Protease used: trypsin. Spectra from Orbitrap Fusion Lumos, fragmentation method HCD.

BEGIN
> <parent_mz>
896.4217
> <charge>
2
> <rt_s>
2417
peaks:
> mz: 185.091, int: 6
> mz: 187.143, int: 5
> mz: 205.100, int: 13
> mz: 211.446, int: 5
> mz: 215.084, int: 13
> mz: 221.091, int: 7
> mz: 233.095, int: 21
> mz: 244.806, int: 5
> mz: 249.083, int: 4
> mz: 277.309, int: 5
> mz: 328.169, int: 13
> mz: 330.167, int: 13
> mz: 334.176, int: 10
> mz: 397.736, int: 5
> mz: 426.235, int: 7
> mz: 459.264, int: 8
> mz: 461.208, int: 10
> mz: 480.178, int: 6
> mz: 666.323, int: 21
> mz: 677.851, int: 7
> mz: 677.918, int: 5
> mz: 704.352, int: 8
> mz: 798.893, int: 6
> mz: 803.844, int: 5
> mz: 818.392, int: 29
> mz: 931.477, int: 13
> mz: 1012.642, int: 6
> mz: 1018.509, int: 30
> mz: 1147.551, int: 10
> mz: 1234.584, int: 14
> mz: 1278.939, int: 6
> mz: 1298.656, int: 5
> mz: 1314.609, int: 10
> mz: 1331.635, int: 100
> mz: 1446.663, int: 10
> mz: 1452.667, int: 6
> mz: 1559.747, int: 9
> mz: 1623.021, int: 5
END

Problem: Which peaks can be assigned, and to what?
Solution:
internal-PS: 185.091
a2+: 205.100
b2-H2O+: 215.084
b2+: 233.095
b3-H2O+: 328.169
internal-TLD: 330.167
y4+: 459.264
b4+: 461.208
y12++: 666.323
y6+: 704.352
y7+: 818.392
y8+: 931.477
y9+: 1018.509
y10+: 1147.551
y11+: 1234.584
y12-NH3+: 1314.609
y12+: 1331.635
y13+: 1446.663
y14+: 1559.747

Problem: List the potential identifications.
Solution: MTLDPSESINNMGNLR (99%)

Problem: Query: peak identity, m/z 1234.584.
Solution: What appears at m/z 1234.584 is y11+, namely the last 11 residues (SESINNMGNLR), charge 1+.

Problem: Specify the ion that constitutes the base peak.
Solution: At m/z 1331.635: y12+, corresponding to the last 12 residues (PSESINNMGNLR), charge 1+.